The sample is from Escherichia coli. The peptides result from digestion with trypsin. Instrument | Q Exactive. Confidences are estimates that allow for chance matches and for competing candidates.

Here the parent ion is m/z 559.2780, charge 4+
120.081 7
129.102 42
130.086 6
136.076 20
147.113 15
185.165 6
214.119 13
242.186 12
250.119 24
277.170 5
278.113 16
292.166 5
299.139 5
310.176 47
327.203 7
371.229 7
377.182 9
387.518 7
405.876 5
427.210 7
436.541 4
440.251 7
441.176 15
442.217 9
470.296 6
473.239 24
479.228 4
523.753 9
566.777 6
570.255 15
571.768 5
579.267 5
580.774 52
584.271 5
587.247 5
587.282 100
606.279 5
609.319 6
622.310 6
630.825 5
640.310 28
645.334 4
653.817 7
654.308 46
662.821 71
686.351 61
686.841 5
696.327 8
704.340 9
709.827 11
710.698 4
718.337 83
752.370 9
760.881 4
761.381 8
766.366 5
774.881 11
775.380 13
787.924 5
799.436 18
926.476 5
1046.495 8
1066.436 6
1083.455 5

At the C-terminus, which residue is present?
That is lysine (K).

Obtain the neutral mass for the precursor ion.
Applying (m/z − 1.00728) × 4 yields 2233.083 Da.

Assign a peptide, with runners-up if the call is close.
#1 LKEVM[+15.9949]EYHNFQLVNYYK (prob. 0.99)

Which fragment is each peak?
y1+	147.113
y2+	310.176
y3+	473.239
y4+	587.282
y5+	686.351
y6+	799.436
b2+	242.186
b3+	371.229
b4+	470.296
b8+	1046.495
b8++	523.753
b9++	580.774
b9+++	387.518
b10++	654.308
b10+++	436.541
b11++	718.337
b11+++	479.228
b12++	774.881
y1-H2O+	129.102
y1-NH3+	130.086
y2-H2O+	292.166
y4-NH3+	570.255
b9-H2O++	571.768
b11-NH3++	709.827
b12-NH3++	766.366
VN internal	214.119
NY-CO internal	250.119
NY internal	278.113
LVN internal	327.203
VNY internal	377.182
NYY internal	441.176
imm. F	120.081
imm. Y	136.076
b12++ iso1	775.380

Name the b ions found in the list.
b2, b3, b4, b8, b9, b10, b11 and b12.

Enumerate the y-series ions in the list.
y1, y2, y3, y4, y5 and y6.

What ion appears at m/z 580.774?
The ion at m/z 580.774 is b9++, corresponding to the first 9 residues (LKEVMEYHN), charge 2+.